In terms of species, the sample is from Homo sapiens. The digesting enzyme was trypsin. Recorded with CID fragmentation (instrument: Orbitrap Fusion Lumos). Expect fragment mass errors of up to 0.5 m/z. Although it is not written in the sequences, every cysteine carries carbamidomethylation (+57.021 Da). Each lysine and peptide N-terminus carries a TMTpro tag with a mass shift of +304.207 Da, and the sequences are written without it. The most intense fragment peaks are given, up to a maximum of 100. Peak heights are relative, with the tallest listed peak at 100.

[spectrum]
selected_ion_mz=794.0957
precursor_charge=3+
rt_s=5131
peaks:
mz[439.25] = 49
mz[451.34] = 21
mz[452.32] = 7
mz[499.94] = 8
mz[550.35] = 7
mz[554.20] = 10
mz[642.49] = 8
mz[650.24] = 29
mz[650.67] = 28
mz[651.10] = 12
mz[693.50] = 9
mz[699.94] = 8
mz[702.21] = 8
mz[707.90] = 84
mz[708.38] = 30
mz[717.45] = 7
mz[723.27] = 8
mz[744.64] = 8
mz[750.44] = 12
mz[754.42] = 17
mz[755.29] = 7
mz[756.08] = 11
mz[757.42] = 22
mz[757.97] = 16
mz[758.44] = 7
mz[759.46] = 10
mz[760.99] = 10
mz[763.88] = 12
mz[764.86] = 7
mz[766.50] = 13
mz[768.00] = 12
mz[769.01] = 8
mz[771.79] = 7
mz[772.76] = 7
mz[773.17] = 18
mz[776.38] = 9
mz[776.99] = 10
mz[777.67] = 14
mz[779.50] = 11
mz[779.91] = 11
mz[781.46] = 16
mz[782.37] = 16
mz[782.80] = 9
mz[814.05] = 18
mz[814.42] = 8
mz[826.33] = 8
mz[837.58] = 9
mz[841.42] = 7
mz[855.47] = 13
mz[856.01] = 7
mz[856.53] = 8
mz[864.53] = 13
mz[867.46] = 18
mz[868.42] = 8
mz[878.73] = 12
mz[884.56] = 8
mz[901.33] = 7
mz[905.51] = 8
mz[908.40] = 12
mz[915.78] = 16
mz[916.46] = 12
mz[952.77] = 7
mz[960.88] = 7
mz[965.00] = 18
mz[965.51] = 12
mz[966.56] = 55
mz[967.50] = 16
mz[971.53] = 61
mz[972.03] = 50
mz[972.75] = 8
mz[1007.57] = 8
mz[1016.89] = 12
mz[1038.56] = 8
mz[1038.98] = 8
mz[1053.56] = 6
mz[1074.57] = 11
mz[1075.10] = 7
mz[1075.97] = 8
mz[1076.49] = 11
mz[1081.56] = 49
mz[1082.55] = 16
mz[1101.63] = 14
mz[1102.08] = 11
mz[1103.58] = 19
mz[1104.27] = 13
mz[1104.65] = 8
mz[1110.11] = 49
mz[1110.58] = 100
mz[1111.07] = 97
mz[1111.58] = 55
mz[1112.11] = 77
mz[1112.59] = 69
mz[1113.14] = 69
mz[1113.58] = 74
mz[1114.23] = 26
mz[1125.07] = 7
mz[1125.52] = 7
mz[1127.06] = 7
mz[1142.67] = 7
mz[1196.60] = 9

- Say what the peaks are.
  y3 +YTR at 439.25 | y4 +D at 554.20 | y6 +TV at 754.42 | y7 +L at 867.46 | y8 +V at 966.56 | y9 +D at 1081.56 | y10 +D at 1196.60 | y13++ +KNW at 965.00 | b2 +FK at 884.56 | b3++ +N at 499.94 | b5++ +WD at 650.67 | b6++ +D at 707.90 | b7++ +V at 757.42 | b8++ +L at 814.05 | b9++ +T at 864.53 | b11++ +VD at 971.53 | b13++ +YT at 1103.58 | y6 iso1 at 755.29 | y7 iso1 at 868.42 | y8 iso1 at 967.50 | y9 iso1 at 1082.55

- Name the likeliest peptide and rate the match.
  1) FKNWDDVLTVDYTR	very strong, 99%

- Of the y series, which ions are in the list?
  y3, y4, y6, y7, y8, y9, y10 and y13.

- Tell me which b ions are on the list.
  b2, b3, b5, b6, b7, b8, b9, b11 and b13.

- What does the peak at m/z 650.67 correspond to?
  m/z 650.67 = b5++; the first 5 residues (FKNWD), charge 2+.

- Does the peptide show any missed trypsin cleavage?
  Yes: after K2 (1 in all).